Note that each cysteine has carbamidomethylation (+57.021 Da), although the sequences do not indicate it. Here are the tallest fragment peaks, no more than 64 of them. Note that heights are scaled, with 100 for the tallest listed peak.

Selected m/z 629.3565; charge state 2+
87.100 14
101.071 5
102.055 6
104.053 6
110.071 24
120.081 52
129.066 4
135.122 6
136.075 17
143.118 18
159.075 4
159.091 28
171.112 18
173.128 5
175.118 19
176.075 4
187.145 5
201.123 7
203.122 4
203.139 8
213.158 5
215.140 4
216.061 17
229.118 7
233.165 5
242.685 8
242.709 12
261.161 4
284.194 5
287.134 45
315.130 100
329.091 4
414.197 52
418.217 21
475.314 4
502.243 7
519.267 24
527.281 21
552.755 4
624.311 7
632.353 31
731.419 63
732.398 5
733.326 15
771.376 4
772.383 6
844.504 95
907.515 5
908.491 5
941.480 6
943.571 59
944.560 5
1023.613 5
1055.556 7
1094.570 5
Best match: (+43.01)-GDVVIVLTGWR [high]
Chemical formula: C57H92N16O16; Bonds covered: 8 of 10; Protein match: Pyruvate kinase PKM (PKM, P14618); Residues: 506-516; Protein's organism: Homo sapiens; Observed mass: 1256.698 Da; Order taken from the database: G1-D2, G9-W10
Peak identities:
175.118 y1
418.217 y3
519.267 y4
632.353 y5
731.419 y6
844.504 y7
943.571 y8
216.061 b2
315.130 b3
414.197 b4
527.281 b5
502.243 y4-NH3
287.134 a3
159.075 internal-TG
187.145 internal-LT-CO
213.158 internal-VI
215.140 internal-LT
159.091 Imm-W

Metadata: Source species: Homo sapiens. Experimental condition: strain: HCA2-hTert; material: primary fibroblasts; genotype: ATG7 knockout; treatment: heavy SILAC labeling (13C6 Arg, 13C6 Lys); time: 4 days of labeling; medium: SILAC MEM with 15% dialyzed FBS; setting: confluent quiescent culture. Protein cleavage by trypsin. The fragmentation method was HCD.